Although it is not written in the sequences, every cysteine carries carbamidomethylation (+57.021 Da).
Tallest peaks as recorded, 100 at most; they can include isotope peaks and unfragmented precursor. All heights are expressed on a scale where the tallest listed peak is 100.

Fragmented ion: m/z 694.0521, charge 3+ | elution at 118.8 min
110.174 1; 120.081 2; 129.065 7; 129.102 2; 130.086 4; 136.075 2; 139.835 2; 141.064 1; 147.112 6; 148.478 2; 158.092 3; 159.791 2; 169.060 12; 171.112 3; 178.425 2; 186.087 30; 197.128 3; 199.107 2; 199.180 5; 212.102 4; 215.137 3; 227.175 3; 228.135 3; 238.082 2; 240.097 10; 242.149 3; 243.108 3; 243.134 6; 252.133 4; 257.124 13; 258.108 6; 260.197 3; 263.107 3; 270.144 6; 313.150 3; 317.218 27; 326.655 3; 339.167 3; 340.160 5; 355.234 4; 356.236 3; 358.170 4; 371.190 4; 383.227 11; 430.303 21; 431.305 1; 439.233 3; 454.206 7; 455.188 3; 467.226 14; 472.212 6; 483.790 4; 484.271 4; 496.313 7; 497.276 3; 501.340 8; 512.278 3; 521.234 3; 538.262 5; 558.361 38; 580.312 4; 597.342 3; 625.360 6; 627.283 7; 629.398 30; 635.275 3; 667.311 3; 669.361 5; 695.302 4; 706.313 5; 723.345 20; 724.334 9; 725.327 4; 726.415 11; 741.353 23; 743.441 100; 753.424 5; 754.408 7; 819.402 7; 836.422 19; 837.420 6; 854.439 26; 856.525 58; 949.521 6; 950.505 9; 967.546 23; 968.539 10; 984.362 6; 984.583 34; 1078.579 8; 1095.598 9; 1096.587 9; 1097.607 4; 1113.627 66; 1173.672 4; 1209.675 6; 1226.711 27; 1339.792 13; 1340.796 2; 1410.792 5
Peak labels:
129.065 int AG
129.102 y1-H2O
130.086 y1-NH3
147.112 y1
158.092 a2
169.060 b2-NH3
171.112 int IG
186.087 b2
199.107 int PT
199.180 int LI-CO
212.102 int NP
215.137 int IE-CO
227.175 int LI
228.135 int IN
240.097 b3-NH3
242.149 int QI
243.108 int NAG
243.134 int IE
252.133 int PTA-H2O
257.124 b3
258.108 int EQ
260.197 y2
270.144 int PTA
313.150 int TNP
317.218 y3
340.160 b4-H2O
355.234 int AIGL
358.170 b4
371.190 int IEQ
383.227 int PTAL
430.303 y4
431.305 y4 isotope
454.206 b5-H2O
455.188 b5-NH3
472.212 b5
496.313 int PTALI
501.340 y5
558.361 y6
625.360 int PTALIE
629.398 y7
723.345 b8-H2O
726.415 y8-NH3
741.353 b8
743.441 y8
836.422 b9-H2O
837.420 b9-H2O isotope
854.439 b9
856.525 y9
984.583 y10
1113.627 y11
1209.675 y12-NH3
1226.711 y12
1339.792 y13
1340.796 y13 isotope
Suggested sequence: GQATNPTALIEQINAGAIGLK
Estimated probability: 99%
Molecular formula: C90H154N26O30
Calculated mass: 2079.1324 Da
Mass error: +1.0 ppm
Matched intensity: 76%
Bonds covered: 17 of 20
Protein: Urease subunit alpha (ureC, P67403)
Residues: 201-221
Organism: Staphylococcus aureus
Order not fixed by the main ion series: G1-Q2, P6-A8

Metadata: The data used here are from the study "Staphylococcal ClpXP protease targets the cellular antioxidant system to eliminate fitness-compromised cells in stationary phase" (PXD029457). Organism of origin: Staphylococcus aureus. Protein cleavage by trypsin. Mass spectrometer: Orbitrap Fusion Lumos.